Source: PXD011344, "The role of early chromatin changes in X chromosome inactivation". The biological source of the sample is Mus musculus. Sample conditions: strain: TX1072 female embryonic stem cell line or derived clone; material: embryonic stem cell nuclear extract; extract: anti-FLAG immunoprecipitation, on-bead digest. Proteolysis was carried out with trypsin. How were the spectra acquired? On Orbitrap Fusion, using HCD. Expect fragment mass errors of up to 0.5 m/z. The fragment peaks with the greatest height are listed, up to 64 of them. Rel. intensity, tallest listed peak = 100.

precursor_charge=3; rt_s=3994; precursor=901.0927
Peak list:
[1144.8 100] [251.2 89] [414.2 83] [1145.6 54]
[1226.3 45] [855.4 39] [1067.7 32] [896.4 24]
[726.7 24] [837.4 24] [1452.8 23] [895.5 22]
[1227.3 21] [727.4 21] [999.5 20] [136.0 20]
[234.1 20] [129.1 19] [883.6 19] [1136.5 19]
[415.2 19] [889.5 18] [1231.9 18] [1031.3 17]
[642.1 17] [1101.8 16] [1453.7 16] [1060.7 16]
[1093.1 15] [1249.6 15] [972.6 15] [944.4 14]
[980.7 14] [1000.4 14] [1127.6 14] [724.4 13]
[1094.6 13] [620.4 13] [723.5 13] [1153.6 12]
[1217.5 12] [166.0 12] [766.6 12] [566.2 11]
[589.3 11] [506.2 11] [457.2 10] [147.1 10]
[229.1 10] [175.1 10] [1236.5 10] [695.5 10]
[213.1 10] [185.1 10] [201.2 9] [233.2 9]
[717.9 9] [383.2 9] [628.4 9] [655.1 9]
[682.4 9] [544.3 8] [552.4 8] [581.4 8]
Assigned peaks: 147.1 -> y1 +K; 383.2 -> y6++; 1153.6 -> y10; 1452.8 -> y13 +PTT; 1144.8 -> y20++; 1226.3 -> y21++ +Y; 251.2 -> b2 +LH; 414.2 -> b3 +Y; 1136.5 -> b9; 1249.6 -> b10 +I; 724.4 -> b12++ +PT; 129.1 -> y1-H2O; 717.9 -> y13-H2O++; 233.2 -> b2-H2O; 895.5 -> parent-H2O+++; 136.0 -> imm. Y; 415.2 -> b3 13C; 1453.7 -> y13 13C
Candidates, best first:
1) LHYPMVEYCIPTTSGEDVRDFTK: 99%
PTMs: none
Molecular formula: C120H181N29O38S2
Monoisotopic mass: 2700.2564 Da
Precursor mass error: -0.0 ppm
Share of listed intensity explained: 43%
Bond coverage: 8 of 22
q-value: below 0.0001
Precursor neutral mass: 2700.256 Da